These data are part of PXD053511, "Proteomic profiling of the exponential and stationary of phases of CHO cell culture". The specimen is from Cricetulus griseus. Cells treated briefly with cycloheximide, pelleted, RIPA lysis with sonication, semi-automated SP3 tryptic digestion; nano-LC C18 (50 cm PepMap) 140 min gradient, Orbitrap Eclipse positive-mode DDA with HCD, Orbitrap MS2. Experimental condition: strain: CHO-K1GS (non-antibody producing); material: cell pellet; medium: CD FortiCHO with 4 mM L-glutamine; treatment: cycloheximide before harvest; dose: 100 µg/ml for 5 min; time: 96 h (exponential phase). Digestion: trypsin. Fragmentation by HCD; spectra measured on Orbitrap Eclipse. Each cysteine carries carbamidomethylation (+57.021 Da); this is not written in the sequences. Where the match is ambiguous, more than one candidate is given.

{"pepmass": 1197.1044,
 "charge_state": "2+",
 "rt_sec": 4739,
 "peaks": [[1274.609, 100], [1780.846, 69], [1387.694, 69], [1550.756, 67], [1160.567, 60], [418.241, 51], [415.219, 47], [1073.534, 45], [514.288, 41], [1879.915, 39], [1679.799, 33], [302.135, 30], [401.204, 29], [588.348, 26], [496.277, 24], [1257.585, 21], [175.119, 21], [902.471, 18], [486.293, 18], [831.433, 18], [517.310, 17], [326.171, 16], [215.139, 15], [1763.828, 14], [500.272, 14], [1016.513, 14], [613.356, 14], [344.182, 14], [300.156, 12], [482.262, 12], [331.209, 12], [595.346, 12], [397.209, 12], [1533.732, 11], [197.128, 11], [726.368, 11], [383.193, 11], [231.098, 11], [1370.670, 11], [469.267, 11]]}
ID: LTEAVVTEYLNSGNANEAVSGVR [99%]
Molecular formula: C101H165N29O38; Calculated monoisotopic mass: 2392.1870 Da; Precursor error: +3.0 ppm; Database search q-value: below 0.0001; Measured neutral mass: 2392.194 Da; Order not fixed by the main ion series: L1-T2, N16-E17, G21-V22
Ions assigned: 175.119: y1 | 331.209: y3 | 418.241: y4 | 517.310: y5 | 588.348: y6 | 831.433: y8 | 902.471: y9 | 1016.513: y10 | 1073.534: y11 | 1160.567: y12 | 1274.609: y13 | 1387.694: y14 | 1550.756: y15 | 1679.799: y16 | 1780.846: y17 | 1879.915: y18 | 215.139: b2 | 344.182: b3 | 415.219: b4 | 514.288: b5 | 613.356: b6 | 1257.585: y13-17 | 1370.670: y14-17 | 1533.732: y15-17 | 1763.828: y17-17 | 197.128: b2-18 | 326.171: b3-18 | 397.209: b4-18 | 496.277: b5-18 | 595.346: b6-18 | 486.293: a5 | 231.098: int. TE | 300.156: int. EAV | 302.135: int. TEA | 401.204: int. TEAV